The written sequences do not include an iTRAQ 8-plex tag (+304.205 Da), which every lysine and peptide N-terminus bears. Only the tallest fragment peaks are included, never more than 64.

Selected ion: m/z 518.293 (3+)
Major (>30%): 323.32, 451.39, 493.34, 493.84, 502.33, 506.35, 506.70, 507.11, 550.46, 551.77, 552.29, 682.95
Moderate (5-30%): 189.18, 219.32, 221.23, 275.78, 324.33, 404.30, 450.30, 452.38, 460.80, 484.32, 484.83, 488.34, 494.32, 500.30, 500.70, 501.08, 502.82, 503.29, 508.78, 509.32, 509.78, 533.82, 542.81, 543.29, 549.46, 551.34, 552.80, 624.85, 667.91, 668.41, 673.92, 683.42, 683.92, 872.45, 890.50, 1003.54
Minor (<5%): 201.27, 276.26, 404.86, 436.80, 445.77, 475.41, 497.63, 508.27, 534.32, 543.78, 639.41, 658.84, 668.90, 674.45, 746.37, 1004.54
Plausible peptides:
- FFM[Oxidation]GTVVK, probability 85%
Elemental formula: C59[13C]14H117N15[15N]2O17S
Explained intensity: 34%
Bonds covered: 3 of 7
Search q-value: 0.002
Organism: Mus musculus
Neutral mass: 1551.857 Da
Residues the ladder does not order: F1-M3, G4-V6
Ions assigned: y1 = 451.39, y2 = 550.46, y2²⁺ = 275.78, y5²⁺ = 404.30, b3 = 746.37, b6 = 1003.54, b6²⁺ = 502.33, b7²⁺ = 552.29, b6-H2O²⁺ = 493.34, b6 M+1 = 1004.54

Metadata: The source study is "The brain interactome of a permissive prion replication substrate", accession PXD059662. The sample was sourced from Mus musculus. The digesting enzyme was trypsin. MS/MS on Orbitrap Fusion, fragmentation by CID. Fragment m/z values are accurate only to about 0.5.